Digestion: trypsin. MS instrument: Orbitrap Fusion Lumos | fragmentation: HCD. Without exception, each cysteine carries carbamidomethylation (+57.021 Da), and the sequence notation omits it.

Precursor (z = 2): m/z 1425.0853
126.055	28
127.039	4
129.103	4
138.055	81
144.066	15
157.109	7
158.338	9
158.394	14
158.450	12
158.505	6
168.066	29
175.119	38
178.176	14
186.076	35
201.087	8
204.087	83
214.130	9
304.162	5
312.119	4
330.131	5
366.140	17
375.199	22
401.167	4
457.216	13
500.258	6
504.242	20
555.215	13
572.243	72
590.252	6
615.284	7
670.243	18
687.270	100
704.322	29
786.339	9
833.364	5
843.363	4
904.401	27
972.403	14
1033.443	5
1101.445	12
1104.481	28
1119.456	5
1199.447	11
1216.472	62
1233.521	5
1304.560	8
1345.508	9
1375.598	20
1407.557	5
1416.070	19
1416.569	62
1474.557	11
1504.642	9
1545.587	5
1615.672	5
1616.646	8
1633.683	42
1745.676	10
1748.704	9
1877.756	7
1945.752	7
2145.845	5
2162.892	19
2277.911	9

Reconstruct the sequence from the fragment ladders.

The precursor at m/z 1425.0853 with charge 2+ has a neutral mass of 2848.156 Da.

y ions in order from the C-terminus, measured from water plus a proton (19.018):
y1 175.119: +156.101 = R
y2 304.162: +129.043 = E
y3 375.199: +71.037 = A
y4 504.242: +129.043 = E
y6 704.322: +200.080 = possibly A + E
y7 833.364: +129.042 = E
y8 904.401: +71.037 = A
y9 1033.443: +129.042 = E
y10 1104.481: +71.038 = A
y11 1233.521: +129.040 = E
y12 1304.560: +71.039 = A
y13 1375.598: +71.038 = A
y14 1504.642: +129.044 = E
y15 1633.683: +129.041 = E
y16 1748.704: +115.021 = D
y17 1877.756: +129.052 = E
y(n) 2162.892: +285.136 = possibly E + R, or V + W
y(n) 2277.911: +115.019 = D
Last y ion to whole peptide (MH+): 571.25 = a gap (residues unknown)

The b ions, taken from the N-terminus, build up from a proton (1.007):
b2 214.130: +213.123 = possibly G + R, or N + V
b(n) 457.216: +243.086 = possibly D + Q, or E + N, or G + W
b(n) 572.243: +115.027 = D
b(n) 687.270: +115.027 = D
b(n) 786.339: +99.069 = V
b(n) 843.363: +57.024 = G
b(n) 972.403: +129.040 = E
b(n) 1101.445: +129.042 = E
b(n) 1216.472: +115.027 = D
b(n) 1345.508: +129.036 = E
b(n) 1474.557: +129.049 = E
b(n) 1545.587: +71.030 = A
b(n) 1745.676: +200.089 = possibly A + E
b(n) 1945.752: +200.076 = possibly A + E
b(n) 2145.845: +200.093 = possibly A + E

Partial sequence: <213.123><243.086>DDVGEEDEEAAEAEAE<200.080>EAER.

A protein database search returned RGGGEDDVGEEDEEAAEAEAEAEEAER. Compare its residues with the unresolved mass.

- RG: calculated 213.123, observed 213.123
- GGE: calculated 243.086, observed 243.086
- AE: calculated 200.080, observed 200.080
Its calculated mass is 2848.139 Da, and the precursor gives 2848.156.

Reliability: confident, 99%
Assigned peaks:
mz,ion
157.109,y1-H2O
175.119,y1
201.087,int. EA
214.130,b2
304.162,y2
330.131,int. DDV
375.199,y3
401.167,int. DVGE
457.216,b5
504.242,y4
555.215,b6-NH3
572.243,b6
670.243,b7-NH3
687.270,b7
704.322,y6
786.339,b8
833.364,y7
843.363,b9
904.401,y8
972.403,b10
1033.443,y9
1101.445,b11
1104.481,y10
1199.447,b12-NH3
1216.472,b12
1233.521,y11
1304.560,y12
1345.508,b13
1375.598,y13
1416.070,precursor-H2O++
1416.569,precursor-NH3++
1474.557,b14
1504.642,y14
1545.587,b15
1615.672,y15-H2O
1616.646,b16
1633.683,y15
1745.676,b17
1748.704,y16
1877.756,y17
1945.752,b19
2145.845,b21
2162.892,y20
2277.911,y21